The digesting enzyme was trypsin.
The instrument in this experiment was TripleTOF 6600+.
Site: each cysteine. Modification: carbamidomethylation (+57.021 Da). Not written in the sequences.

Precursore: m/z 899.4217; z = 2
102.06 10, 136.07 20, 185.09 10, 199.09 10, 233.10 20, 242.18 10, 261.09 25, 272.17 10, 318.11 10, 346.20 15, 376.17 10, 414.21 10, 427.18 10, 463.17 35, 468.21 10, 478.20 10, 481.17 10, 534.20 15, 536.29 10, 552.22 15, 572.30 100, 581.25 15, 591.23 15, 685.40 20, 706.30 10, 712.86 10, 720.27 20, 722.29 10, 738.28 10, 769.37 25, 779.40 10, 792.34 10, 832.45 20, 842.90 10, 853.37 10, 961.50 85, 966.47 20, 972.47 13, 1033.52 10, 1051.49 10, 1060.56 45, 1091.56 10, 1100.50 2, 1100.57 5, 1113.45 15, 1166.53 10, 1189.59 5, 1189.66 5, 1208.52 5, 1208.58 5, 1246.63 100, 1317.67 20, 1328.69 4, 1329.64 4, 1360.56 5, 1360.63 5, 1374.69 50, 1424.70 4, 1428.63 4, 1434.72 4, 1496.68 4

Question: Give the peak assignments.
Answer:
- y5, 572.30
- y6, 685.40
- y7, 832.45
- y8, 961.50
- y9, 1060.56
- y10, 1189.59
- y11, 1246.63
- y12, 1317.67
- y13, 1374.69
- y14²⁺, 769.37
- b2, 261.09
- b4, 481.17
- b5, 552.22
- b7, 738.28
- b10, 1113.45
- b4-H2O, 463.17
- b5-H2O, 534.20
- b6-H2O, 591.23
- b7-H2O, 720.27
- b11-H2O, 1208.52
- a1, 102.06
- a2, 233.10

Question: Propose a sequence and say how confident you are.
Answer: EMYGAGEVEFLPEAQK (high)